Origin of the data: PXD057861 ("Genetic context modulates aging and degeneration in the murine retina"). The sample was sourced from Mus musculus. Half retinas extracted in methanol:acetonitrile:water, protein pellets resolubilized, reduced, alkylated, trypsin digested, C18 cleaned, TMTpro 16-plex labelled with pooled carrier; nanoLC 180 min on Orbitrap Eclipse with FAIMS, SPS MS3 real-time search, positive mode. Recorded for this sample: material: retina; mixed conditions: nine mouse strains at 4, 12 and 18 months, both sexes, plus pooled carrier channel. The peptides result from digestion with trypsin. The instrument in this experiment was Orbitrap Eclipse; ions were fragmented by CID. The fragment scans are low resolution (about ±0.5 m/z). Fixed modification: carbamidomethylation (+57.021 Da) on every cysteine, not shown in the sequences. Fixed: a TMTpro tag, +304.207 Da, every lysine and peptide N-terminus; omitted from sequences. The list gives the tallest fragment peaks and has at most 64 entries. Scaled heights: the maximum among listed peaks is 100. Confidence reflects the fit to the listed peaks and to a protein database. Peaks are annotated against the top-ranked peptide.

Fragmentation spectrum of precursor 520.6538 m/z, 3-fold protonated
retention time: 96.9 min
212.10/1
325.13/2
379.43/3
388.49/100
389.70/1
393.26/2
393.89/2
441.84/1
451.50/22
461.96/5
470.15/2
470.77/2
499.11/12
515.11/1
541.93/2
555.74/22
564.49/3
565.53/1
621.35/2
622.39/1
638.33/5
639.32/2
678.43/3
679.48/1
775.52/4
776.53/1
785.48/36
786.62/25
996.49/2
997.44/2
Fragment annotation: y1 = 451.50; y2 = 564.49; y4 = 678.43; y5 = 775.52; y5^2 = 388.49; b3 = 638.33; b4 = 785.48; b7^2 = 499.11; b8^2 = 555.74; y5-H2O^2 = 379.43; y2 13C = 565.53; b3 13C = 639.32; y4 13C = 679.48; y5 13C = 776.53
Proposed peptide: GYLFPGGLK (confident, 99%)
Modifications: only the fixed ones; Theoretical neutral mass: 1558.9368 Da; Error: +1.7 ppm; Explained intensity: 80%; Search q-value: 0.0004; Source protein: Rod outer segment membrane protein 1 (Rom1, P32958); Location: 308-316; Species: Mus musculus; Precursor neutral mass: 1558.940 Da; Termini: one end was not made by the enzyme; Residues whose order the peaks leave open: G1-L3